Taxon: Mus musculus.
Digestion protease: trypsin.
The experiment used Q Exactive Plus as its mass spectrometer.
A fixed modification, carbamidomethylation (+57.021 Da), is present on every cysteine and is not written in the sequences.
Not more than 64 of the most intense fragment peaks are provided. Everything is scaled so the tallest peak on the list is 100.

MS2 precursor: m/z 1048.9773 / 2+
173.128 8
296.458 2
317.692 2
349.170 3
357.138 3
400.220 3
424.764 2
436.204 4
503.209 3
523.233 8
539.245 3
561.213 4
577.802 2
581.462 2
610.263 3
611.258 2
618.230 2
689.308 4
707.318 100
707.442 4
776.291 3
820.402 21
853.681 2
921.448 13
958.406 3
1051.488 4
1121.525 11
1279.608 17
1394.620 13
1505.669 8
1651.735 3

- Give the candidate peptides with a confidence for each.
  SISGTEQDGTAETLPSSSSDK [confident]

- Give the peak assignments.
  y7 at 707.318, y8 at 820.402, y13 at 1279.608, y9 at 921.448, y14 at 1394.620, y11 at 1121.525, a2 at 173.128, y5 at 523.233, y4 at 436.204, y7-H2O at 689.308, internal-PSSSSD at 561.213, y6 at 610.263, y16 at 1651.735, b10-H2O at 958.406, y3 at 349.170

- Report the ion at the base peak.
  The ion at m/z 707.318 is y7, corresponding to the last 7 residues (PSSSSDK), charge 1+.

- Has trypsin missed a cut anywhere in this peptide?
  No missed sites.

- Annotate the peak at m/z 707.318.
  Peak at m/z 707.318, assigned y7: the last 7 residues (PSSSSDK), charge 1+.